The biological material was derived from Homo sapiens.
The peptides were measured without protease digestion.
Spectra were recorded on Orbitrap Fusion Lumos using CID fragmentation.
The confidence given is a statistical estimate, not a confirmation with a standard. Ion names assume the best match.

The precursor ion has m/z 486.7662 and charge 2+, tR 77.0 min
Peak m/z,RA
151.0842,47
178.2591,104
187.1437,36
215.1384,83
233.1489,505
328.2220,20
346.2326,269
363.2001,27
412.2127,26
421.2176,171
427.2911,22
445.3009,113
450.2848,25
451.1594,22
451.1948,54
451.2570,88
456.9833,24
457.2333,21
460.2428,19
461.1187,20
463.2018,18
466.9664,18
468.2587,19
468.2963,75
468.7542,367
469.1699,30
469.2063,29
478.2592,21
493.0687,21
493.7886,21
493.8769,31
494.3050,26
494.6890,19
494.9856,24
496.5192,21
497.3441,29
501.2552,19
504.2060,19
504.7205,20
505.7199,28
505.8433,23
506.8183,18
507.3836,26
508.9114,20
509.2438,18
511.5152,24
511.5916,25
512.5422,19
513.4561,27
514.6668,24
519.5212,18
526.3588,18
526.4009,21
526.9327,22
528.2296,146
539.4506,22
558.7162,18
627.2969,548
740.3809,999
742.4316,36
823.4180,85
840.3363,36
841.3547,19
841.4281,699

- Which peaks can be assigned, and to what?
  - 233.1489: y2
- 346.2326: y3
- 445.3009: y4
- 528.2296: b5
- 627.2969: b6
- 740.3809: b7
- 841.4281: b8
- 215.1384: y2-H2O
- 328.2220: y3-H2O
- 427.2911: y4-H2O
- 526.3588: y5-H2O
- 742.4316: y7-H2O
- 823.4180: b8-H2O

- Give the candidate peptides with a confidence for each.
  1) DPSEVVITL (near certain)

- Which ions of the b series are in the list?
  b5, b6, b7 and b8.

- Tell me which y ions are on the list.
  y2, y3 and y4.

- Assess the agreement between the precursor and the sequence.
  We calculate m/z 486.7660, so the error is +0.3 ppm.

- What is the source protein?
  NFX1-type zinc finger-containing protein 1 (ZNFX1, Q9P2E3), residues 156 to 164.